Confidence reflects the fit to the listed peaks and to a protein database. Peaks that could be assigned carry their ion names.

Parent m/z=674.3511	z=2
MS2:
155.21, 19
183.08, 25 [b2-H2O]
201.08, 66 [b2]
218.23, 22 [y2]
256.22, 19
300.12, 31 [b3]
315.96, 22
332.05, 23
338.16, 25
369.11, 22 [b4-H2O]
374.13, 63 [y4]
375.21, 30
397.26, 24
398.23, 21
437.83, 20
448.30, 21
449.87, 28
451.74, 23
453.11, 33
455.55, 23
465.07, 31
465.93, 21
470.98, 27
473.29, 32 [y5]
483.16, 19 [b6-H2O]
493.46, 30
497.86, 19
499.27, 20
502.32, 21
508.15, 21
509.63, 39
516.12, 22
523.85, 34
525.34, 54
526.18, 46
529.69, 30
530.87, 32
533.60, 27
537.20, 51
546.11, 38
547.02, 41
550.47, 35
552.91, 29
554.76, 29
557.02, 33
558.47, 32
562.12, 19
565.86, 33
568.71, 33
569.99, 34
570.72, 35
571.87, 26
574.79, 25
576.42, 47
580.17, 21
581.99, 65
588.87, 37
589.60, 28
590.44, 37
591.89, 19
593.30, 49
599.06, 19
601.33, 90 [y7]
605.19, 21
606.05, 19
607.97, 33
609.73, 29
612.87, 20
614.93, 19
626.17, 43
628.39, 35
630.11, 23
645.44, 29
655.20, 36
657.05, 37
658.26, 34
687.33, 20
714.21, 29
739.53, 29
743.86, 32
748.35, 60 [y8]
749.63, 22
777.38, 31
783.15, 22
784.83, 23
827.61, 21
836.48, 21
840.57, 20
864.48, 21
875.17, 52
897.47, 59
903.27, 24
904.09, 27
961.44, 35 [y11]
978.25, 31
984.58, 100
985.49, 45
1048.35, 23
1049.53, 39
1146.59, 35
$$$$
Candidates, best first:
* EAVSGGVM[+15.9949]GAVGVAK (0.99)
Elemental formula: C56H98N16O20S
Monoisotopic mass: 1346.6864 Da
Mass error: +0.9 ppm
Neutral mass: 1346.688 Da

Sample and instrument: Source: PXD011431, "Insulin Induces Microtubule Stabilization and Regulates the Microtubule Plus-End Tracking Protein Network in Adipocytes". Organisms in this study: Rattus norvegicus and Mus musculus. The study asks how insulin regulates microtubules and the plus-end tracking protein network, centred on CLASP2 and G2L1, in 3T3-L1 adipocytes. Targeted phosphoproteomics of immunoprecipitated proteins in insulin-treated versus untreated cells, and G2L1 interactome studies, were done by gel-based LC-MS. Immunoprecipitation, SDS-PAGE with Coomassie stain; interactome lanes cut into seven slices or single protein bands excised; in-gel trypsin digestion, C18 desalting; LC-MS/MS on Orbitrap Elite and Orbitrap Fusion Lumos. MS2 resolution: low (0.5 m/z tolerance).